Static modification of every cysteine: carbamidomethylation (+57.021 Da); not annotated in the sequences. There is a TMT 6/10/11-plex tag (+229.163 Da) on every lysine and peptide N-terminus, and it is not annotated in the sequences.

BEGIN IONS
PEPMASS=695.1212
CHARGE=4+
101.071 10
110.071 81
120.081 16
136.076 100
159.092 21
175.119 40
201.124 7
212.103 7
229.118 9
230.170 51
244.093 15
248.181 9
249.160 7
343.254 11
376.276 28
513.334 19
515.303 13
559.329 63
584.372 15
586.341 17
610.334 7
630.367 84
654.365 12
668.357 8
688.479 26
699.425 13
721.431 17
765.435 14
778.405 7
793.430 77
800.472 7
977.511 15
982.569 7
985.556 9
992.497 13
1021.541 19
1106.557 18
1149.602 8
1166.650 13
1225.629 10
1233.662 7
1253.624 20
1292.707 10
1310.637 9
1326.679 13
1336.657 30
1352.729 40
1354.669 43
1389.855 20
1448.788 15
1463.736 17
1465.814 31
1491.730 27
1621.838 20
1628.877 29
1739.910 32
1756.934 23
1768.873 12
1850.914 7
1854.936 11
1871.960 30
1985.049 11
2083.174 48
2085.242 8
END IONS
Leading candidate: ITDAYLDQYLWYEADKRR [99%]
Chemical formula: C122[13C]8H195N29[15N]2O36 | Error: -1.2 ppm | Intensity explained: 56% | Cleavages seen: 12 of 17 | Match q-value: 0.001 | Protein: Pre-mRNA-processing-splicing factor 8 (PRPF8, Q6P2Q9) | Organism: Homo sapiens
Ions assigned:
101.071: imm. Q
136.076: imm. Y
159.092: imm. W
175.119: y1
201.124: int. LD-CO
229.118: int. LD
230.170: tag ion
244.093: int. DQ
343.254: b1
559.329: b3
630.367: b4
668.357: y8-NH3 2+
688.479: y3
765.435: a5
793.430: b5
1021.541: b7
1149.602: b8
1166.650: y7
1352.729: y8
1448.788: y9-NH3
1465.814: y9
1628.877: y10
1739.910: y11-NH3
1756.934: y11
1854.936: y12-NH3
1871.960: y12
1985.049: y13

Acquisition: The sample derives from Homo sapiens. Conditions of this sample: material: esophageal biopsy; multiplexed: Barrett's esophagus, paired adjacent normal and non-Barrett's control biopsies. The proteins underwent trypsin digestion. Acquisition instrument: Q Exactive HF-X. Peaks come from MaxQuant's processed lists, in which most multiply charged fragments are given as 1+.